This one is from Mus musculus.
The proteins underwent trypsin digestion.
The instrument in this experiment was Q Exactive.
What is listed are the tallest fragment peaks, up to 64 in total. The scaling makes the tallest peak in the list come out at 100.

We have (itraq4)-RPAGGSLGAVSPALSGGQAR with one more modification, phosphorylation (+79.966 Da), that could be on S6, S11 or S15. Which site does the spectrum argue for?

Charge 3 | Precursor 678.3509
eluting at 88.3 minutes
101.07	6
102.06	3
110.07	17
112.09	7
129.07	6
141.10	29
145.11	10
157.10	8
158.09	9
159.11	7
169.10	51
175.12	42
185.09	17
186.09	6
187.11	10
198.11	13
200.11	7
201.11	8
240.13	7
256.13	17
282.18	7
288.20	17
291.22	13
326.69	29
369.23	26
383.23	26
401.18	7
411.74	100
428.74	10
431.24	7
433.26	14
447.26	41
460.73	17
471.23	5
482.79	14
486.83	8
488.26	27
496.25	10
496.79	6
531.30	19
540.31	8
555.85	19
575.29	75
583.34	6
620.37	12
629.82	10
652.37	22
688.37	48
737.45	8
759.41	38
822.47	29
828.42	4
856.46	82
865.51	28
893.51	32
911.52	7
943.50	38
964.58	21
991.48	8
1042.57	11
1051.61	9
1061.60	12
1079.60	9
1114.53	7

The fragment evidence, b8^2 at 460.73, y10 at 943.50 and y11 at 1042.57, agrees with S6 but not with S11. Putting the modification on S6 matches y6 at 575.29, y7 at 688.37 and y9 at 856.46; putting it on S15 does not. Position of the modification: S6. Written out: (itraq4)-RPAGGS(ph)LGAVSPALSGGQAR.

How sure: 99%
Interpreted peaks: 175.12: y1 | 431.24: y4 | 488.26: y5 | 575.29: y6 | 688.37: y7 | 759.41: y8 | 856.46: y9 | 428.74: y9^2 | 943.50: y10 | 1042.57: y11 | 583.34: b5 | 460.73: b8^2 | 991.48: b9 | 496.25: b9^2 | 158.09: y1-17 | 471.23: y5-17 | 652.37: b6-98 | 326.69: b6-98^2 | 383.23: b7-98^2 | 822.47: b8-98 | 411.74: b8-98^2 | 893.51: b9-98 | 447.26: b9-98^2 | 496.79: b10-98^2 | 1079.60: b11-98 | 540.31: b11-98^2 | 129.07: int. AG | 141.10: int. PA-28 | 157.10: int. SP-28 | 159.11: int. VS-28 | 169.10: int. PA | 185.09: int. SP | 186.09: int. GQ | 187.11: int. VS | 256.13: int. SPA | 282.18: int. PAL | 101.07: immonium Q | 112.09: immonium R-17 | 145.11: whole tag